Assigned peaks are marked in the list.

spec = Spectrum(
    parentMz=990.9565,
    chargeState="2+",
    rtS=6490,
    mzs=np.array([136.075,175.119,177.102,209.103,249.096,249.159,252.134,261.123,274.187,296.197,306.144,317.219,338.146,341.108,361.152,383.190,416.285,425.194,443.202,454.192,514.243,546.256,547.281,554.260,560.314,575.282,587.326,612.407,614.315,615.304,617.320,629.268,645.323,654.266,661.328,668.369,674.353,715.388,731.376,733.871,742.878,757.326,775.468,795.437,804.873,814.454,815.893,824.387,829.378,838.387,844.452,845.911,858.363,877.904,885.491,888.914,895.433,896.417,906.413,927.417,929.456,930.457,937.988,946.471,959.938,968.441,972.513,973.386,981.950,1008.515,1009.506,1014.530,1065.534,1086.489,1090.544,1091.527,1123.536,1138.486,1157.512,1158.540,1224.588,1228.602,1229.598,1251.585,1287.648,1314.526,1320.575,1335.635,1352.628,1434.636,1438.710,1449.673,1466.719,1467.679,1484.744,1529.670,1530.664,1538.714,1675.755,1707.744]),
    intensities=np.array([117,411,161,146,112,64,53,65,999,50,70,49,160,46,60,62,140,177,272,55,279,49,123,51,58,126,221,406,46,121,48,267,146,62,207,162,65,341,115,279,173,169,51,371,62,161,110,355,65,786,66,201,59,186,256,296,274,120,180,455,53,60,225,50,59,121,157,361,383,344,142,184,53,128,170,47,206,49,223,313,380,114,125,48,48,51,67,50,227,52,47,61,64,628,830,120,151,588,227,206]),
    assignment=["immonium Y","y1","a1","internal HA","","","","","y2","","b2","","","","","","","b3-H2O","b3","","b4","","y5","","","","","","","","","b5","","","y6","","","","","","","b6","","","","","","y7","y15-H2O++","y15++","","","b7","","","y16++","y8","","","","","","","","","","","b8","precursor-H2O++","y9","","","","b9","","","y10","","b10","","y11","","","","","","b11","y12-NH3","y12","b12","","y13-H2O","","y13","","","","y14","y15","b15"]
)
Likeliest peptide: (+57.02)-FTHADQTDLAYNTGDVR
Posterior probability: 0.65
Runners-up: none of these - 0.35

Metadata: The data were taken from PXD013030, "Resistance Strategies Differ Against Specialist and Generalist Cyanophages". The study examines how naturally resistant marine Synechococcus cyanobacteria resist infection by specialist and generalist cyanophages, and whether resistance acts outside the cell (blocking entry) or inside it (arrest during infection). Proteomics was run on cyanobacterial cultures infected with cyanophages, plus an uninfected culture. Recorded for this sample: organism: Synechococcus; treatment: cyanophage infection. Peptides were produced with trypsin as the protease. Spectra were recorded on Q Exactive using HCD fragmentation.